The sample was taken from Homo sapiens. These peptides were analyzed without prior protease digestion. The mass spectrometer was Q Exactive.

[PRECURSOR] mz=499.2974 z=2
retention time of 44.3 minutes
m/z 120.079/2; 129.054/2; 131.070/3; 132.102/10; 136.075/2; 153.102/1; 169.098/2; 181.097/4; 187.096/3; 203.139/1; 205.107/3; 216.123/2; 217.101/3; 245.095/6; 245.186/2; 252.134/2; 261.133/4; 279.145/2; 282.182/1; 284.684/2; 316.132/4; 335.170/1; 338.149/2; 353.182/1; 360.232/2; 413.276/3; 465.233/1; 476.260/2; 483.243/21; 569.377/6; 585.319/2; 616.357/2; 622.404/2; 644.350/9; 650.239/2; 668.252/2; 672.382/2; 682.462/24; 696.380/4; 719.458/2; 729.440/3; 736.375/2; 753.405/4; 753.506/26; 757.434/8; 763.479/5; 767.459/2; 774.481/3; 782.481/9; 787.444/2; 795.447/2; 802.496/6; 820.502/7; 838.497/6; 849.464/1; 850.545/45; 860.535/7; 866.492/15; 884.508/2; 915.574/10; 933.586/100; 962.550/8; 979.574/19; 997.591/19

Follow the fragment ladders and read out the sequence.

At charge 2+, a precursor m/z of 499.2974 gives a neutral mass of 996.580 Da.

Stepping through the y ions from the C-terminus, beginning from water plus a proton (19.018):
y1 132.102: +113.084 = L/I
y2 245.186: +113.084 = L/I
y4 413.276: +168.090 = a gap (could be A + P, in either order)
y5 569.377: +156.101 = R
y6 682.462: +113.085 = L/I
y8 850.545: +168.083 = a gap (could be A + P, in either order)
Spacing between the final y ion and MH+: 147.04 = M(+15.99)

The b series goes from the N-terminus, and its starting value is a proton (1.007):
b2 245.095: +244.088 = a gap (could be D + E, or M(+15.99) + P, in either order)
b3 316.132: +71.037 = A
b5 585.319: +269.187 = a gap (could be L/I + R, in either order)
b7 753.405: +168.086 = a gap (could be A + P, in either order)
b8 866.492: +113.087 = L/I
Delta mass, final b ion to full peptide (MH+ minus water): 113.08 = L/I

Given the precursor mass, the b ion at 245.095 and the y ion at 850.545 break bonds that are 97.05 apart: P

Putting the steps together: M[+15.9949]PALR[gap 168.086]LL. This is not a full sequence. Any L could be I.

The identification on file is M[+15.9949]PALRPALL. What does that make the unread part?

- PA: calculated 168.090, observed 168.086
Calculated mass 996.579 Da; observed 996.580 Da.

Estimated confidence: 0.99
Marked peaks: 132.10 y1, 181.10 b2-64, 217.10 a2, 245.10 b2, 245.19 y2, 252.13 b3-64, 282.18 internal-PAL, 316.13 b3, 413.28 y4, 569.38 y5, 585.32 b5, 682.46 y6, 736.38 b7-17, 753.41 b7, 802.50 b8-64, 838.50 a8, 849.46 b8-17, 850.55 y8, 866.49 b8, 997.59 precursor